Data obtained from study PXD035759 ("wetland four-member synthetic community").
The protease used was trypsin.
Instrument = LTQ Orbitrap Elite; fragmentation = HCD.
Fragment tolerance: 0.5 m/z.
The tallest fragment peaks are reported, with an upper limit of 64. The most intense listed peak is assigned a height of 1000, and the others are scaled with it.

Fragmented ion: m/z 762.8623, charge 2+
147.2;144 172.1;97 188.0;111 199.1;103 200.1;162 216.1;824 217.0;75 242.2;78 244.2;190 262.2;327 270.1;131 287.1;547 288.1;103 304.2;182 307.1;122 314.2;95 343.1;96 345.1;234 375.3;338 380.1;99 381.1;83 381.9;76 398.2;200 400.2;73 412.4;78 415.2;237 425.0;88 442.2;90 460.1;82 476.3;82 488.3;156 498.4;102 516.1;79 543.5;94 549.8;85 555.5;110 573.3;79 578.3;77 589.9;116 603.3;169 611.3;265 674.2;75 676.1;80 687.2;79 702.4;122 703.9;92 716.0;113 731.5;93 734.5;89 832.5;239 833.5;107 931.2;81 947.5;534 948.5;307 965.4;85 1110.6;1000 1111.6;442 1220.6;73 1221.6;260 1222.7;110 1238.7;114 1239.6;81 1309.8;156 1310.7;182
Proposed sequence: TNAQYDTQDIIDK [firm, 99%]
Formula: C64H101N17O26 | Backbone bonds with an ion: 11 of 12 | Source protein: Cell envelope-related transcriptional attenuator (Ccel_1717, B8I2S5) | Species: Ruminiclostridium cellulolyticum | Precursor neutral mass: 1523.710 Da
Labelled peaks:
y(1)	147.2
y(2)	262.2
y(3)	375.3
y(4)	488.3
y(5)	603.3
y(6)	731.5
y(7)	832.5
y(8)	947.5
y(9)	1110.6
y(10)	1238.7
y(11)	1309.8
b(2)	216.1
b(3)	287.1
b(4)	415.2
b(5)	578.3
y(2)-H2O	244.2
y(10)-H2O	1220.6
y(10)-NH3	1221.6
b(2)-NH3	199.1
b(3)-NH3	270.1
b(4)-NH3	398.2
a(2)	188.0
y(7) 13C	833.5
y(8) 13C	948.5
y(9) 13C	1111.6
y(10)-NH3 13C	1222.7
y(10) 13C	1239.6